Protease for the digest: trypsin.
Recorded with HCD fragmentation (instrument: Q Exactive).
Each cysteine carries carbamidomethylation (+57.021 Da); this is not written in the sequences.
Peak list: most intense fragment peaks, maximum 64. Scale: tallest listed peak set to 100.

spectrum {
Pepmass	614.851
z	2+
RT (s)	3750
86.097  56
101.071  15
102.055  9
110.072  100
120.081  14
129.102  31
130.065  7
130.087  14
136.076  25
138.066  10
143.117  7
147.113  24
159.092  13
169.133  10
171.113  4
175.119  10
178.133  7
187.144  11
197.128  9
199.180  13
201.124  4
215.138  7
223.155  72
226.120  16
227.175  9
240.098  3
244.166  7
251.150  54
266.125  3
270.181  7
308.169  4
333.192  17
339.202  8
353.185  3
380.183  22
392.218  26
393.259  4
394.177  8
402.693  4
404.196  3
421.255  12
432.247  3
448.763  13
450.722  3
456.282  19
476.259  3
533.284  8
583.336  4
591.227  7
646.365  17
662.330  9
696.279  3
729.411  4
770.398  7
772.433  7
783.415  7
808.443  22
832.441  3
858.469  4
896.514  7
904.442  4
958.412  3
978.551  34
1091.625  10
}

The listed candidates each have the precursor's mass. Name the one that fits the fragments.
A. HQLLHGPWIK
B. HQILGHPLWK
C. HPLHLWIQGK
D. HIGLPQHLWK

D, that is, HIGLPQHLWK. Matched ions (b and y): 5 for A, 8 for B, 2 for C and 14 for D.

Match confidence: 99%
Fragment matches: 86.097 [immonium L/I], 101.071 [immonium Q], 110.072 [immonium H], 129.102 [y1-H2O], 130.087 [y1-NH3], 143.117 [internal IG-CO], 147.113 [y1], 159.092 [immonium W], 171.113 [internal IG], 223.155 [a2], 226.120 [internal PQ], 251.150 [b2], 266.125 [internal QH], 308.169 [b3], 333.192 [y2], 339.202 [internal LPQ], 392.218 [b7(2+)], 393.259 [a4], 421.255 [b4], 448.763 [b8(2+)], 476.259 [internal LPQH], 533.284 [b9-NH3(2+)], 583.336 [y4], 646.365 [b6], 783.415 [b7], 808.443 [y6], 896.514 [b8], 978.551 [y8], 1091.625 [y9]